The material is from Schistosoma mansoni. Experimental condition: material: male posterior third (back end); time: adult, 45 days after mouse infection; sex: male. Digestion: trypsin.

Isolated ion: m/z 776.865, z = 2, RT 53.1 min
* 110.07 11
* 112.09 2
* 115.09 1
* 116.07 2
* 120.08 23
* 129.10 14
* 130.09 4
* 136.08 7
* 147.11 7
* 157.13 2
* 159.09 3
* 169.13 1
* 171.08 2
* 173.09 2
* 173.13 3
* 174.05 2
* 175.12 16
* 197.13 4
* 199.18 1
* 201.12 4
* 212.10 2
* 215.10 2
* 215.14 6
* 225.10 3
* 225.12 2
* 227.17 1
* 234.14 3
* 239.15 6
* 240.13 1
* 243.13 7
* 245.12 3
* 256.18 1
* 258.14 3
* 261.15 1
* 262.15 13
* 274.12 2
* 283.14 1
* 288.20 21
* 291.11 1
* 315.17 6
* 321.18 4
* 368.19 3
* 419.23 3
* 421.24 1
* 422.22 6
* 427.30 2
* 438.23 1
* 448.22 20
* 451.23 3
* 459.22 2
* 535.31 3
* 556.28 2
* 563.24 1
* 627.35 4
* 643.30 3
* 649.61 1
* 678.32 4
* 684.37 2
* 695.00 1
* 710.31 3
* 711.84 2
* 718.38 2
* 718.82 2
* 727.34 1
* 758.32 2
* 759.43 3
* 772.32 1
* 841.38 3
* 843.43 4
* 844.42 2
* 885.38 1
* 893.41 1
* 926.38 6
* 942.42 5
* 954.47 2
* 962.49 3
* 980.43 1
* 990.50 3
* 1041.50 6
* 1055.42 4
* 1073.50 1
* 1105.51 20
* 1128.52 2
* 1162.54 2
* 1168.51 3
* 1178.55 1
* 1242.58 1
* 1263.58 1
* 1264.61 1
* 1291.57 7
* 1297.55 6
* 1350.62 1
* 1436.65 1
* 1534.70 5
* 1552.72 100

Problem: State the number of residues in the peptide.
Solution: 13 amino acid residues.

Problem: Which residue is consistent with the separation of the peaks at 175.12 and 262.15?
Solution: With a residue mass of 87.03, serine (S) matches the gap of 87.03.

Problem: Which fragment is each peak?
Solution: imm R-NH3 112.09, imm F 120.08, y1 175.12, b2-NH3 239.15, y2-NH3 245.12, b2 256.18, y2 262.15, b3-NH3 368.19, y4 448.22, y5 563.24, b5 627.35, y6 710.31, y12-NH3++ 718.82, y12++ 727.34, b7 843.43, y8 926.38, b8 990.50, y9 1055.42, b9 1105.51, b10 1162.54, y10 1168.51, a11 1263.58, b11 1291.57, y11 1297.55, y12-NH3 1436.65, parent 1552.72

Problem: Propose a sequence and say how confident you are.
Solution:
  VRELESEFDGESR, very high, 99%

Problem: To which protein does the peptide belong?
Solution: Paramyosin (P06198), residues 736 to 748 (shared; other genes: 1).

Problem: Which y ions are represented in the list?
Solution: y1, y2, y4, y5, y6, y8, y9, y10, y11 and y12.

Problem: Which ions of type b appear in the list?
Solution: b2, b5, b7, b8, b9, b10 and b11.

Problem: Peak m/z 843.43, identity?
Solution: The peak at m/z 843.43 comes from b7, that is, the first 7 residues (VRELESE), charge 1+.